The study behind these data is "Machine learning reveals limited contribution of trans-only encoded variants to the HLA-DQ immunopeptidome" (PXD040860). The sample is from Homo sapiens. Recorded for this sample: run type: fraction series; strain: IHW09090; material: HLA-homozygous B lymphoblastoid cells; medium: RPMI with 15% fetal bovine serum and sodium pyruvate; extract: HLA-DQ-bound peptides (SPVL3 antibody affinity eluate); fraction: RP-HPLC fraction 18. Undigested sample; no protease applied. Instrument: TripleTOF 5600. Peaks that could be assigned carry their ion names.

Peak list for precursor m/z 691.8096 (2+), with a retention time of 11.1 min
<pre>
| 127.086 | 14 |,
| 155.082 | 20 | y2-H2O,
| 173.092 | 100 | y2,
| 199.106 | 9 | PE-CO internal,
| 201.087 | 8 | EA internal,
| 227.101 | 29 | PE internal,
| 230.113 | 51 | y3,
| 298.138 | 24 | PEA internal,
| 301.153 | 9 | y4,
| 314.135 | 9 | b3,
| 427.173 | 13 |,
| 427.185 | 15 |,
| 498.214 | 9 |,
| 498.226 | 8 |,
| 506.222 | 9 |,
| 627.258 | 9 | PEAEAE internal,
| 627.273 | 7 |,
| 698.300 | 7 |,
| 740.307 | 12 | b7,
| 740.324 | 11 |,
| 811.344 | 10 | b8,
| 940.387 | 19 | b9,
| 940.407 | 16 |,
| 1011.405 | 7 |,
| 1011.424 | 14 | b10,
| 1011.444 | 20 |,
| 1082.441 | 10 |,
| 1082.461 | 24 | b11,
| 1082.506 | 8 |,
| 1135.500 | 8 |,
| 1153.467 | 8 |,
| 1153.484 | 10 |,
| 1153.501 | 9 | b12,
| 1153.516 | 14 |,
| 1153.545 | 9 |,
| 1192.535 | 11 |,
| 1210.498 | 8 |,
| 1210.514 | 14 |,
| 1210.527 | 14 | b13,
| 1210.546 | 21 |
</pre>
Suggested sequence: SPEPEAEAEAAAGPG (confident)
PTMs: none
Theoretical neutral mass: 1381.5998 Da
Precursor mass error: +3.5 ppm
Explained intensity: 59%
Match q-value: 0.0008
Protein: Sequestosome-1 (SQSTM1, Q13501)
Residues whose order the peaks leave open: S1-E3, P4-E7, P14-G15